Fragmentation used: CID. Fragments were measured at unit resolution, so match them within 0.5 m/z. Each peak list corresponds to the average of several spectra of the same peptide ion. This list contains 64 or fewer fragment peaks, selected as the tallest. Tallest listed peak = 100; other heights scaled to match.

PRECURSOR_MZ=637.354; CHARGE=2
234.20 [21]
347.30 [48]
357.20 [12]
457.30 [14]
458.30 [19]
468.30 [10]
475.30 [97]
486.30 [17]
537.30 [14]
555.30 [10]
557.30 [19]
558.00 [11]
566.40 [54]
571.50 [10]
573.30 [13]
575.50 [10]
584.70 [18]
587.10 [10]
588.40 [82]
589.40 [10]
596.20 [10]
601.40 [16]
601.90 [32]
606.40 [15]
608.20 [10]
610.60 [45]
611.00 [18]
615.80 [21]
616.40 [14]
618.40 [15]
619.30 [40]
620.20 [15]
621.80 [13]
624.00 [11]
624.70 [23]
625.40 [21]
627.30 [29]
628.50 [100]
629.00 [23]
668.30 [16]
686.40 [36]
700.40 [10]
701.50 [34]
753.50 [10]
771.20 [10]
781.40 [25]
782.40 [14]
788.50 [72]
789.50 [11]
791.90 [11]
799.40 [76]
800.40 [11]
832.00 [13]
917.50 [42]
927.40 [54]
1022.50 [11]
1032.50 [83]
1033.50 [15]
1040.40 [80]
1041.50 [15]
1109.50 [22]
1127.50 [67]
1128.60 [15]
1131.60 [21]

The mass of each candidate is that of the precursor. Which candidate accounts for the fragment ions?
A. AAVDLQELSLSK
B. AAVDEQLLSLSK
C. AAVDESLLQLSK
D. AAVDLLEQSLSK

Best fit: C

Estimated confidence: 0.99
Matched peaks:
y2	234.20
y3	347.30
b4	357.20
y4-H2O	457.30
a5 or y4-NH3	458.30
b5-H2O	468.30
y4	475.30
b5	486.30
b6-H2O	555.30
y10++	566.40
b6	573.30
y5	588.40
y5 isotope	589.40
y11++	601.90
p-H2O++	628.50
b7-H2O	668.30
b7	686.40
y6	701.50
b8-H2O	781.40
b8-H2O isotope	782.40
y7	788.50
y7 isotope	789.50
b8	799.40
b8 isotope	800.40
y8	917.50
b9	927.40
b10-H2O	1022.50
y9	1032.50
y9 isotope	1033.50
b10	1040.40
b10 isotope	1041.50
b11-H2O	1109.50
b11	1127.50
b11 isotope	1128.60
y10	1131.60